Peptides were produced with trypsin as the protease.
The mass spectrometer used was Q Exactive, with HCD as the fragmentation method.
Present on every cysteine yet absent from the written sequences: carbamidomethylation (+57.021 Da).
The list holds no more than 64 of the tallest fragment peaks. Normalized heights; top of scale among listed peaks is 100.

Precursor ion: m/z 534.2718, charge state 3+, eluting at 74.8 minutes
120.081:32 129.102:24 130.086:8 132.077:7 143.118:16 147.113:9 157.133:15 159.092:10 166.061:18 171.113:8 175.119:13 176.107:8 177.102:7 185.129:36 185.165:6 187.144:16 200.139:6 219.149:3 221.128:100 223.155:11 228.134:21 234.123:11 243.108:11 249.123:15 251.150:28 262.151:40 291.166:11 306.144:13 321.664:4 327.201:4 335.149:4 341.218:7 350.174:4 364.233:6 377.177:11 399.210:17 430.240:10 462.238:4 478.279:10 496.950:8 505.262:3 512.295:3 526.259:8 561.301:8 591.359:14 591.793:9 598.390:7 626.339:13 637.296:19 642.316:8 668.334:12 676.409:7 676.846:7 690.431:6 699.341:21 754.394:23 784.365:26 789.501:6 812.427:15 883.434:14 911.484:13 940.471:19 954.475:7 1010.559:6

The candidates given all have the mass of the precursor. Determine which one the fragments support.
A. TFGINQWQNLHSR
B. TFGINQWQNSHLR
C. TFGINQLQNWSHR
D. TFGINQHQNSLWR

Which one? A, TFGINQWQNLHSR.

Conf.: 99%
Peak annotations: 221.128: a2, 262.151: y2, 120.081: F immonium, 754.394: y6, 940.471: y7, 399.210: y3, 249.123: b2, 626.339: y5, 175.119: y1, 306.144: b3, 668.334: y11-17^2, 159.092: W immonium, 591.793: y9^2, 526.259: y8-17^2, 676.846: y11^2, 512.295: y4